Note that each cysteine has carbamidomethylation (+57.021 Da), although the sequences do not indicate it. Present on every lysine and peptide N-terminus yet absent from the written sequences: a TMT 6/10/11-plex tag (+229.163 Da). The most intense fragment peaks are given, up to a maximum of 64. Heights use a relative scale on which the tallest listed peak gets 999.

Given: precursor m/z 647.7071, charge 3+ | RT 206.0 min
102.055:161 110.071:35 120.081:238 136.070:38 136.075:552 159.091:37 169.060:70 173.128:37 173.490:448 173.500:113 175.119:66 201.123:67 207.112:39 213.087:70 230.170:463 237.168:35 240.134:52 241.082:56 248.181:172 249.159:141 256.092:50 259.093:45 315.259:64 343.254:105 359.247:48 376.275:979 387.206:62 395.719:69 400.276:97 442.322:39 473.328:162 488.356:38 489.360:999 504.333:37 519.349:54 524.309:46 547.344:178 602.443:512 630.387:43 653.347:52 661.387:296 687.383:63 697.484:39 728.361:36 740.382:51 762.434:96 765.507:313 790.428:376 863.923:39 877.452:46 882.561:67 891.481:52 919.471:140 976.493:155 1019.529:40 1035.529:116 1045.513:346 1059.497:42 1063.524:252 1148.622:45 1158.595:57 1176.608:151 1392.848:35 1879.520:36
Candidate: LGFNEEGSLYILK
How sure: 99%
Mods: only the fixed ones | Chemical formula: C85[13C]8H147N17[15N]2O25 | Theoretical neutral mass: 1940.1025 Da | Explained intensity: 75% | Bond coverage: 12 of 12 | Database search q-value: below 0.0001 | Neutral mass: 1940.099 Da
Matched peaks: 102.055 -> immonium E | 120.081 -> immonium F | 136.075 -> immonium Y | 173.128 -> int(SL-CO) | 201.123 -> int(SL) | 230.170 -> whole tag | 241.082 -> int(EE-H2O) | 259.093 -> int(EE) | 315.259 -> a1 | 343.254 -> b1 | 359.247 -> y1-NH3 | 376.275 -> y1 | 400.276 -> b2 | 489.360 -> y2 | 519.349 -> a3 | 547.344 -> b3 | 602.443 -> y3 | 661.387 -> b4 | 762.434 -> a5 | 765.507 -> y4 | 790.428 -> b5 | 891.481 -> a6 | 919.471 -> b6 | 976.493 -> b7 | 1035.529 -> a8 | 1045.513 -> b8-H2O | 1063.524 -> b8 | 1148.622 -> a9 | 1158.595 -> b9-H2O | 1176.608 -> b9

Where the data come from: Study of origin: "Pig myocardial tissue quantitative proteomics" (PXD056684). The sample comes from Sus scrofa domesticus. Recorded for this sample: strain: Large White; material: myocardial tissue. Proteins were subjected to digestion with trypsin. The measurements used Orbitrap Fusion as the mass spectrometer and HCD for fragmentation.